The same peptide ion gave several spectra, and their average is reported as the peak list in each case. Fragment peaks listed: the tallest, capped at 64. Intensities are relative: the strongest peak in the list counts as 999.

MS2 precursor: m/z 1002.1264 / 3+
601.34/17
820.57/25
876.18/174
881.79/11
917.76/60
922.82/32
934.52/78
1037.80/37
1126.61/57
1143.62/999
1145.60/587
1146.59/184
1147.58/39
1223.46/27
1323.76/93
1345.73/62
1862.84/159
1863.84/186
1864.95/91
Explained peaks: y9 at 1143.62; y9-NH3 at 1126.61
Possible peptides:
1. NDVT(ph)YTKLDTIEC(cam)DIPINEELSWR | 0.20
2. NDVTYT(ph)KLDTIEC(cam)DIPINEELSWR | 0.15
3. NDVTYTKLDT(ph)IEC(cam)DIPINEELSWR | 0.15
4. NDVTY(ph)TKLDTIEC(cam)DIPINEELSWR | 0.10
Localization is not certain.

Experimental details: organism=Plasmodium falciparum. Which fragmentation method? CID. The fragment scans are low resolution (about ±0.5 m/z).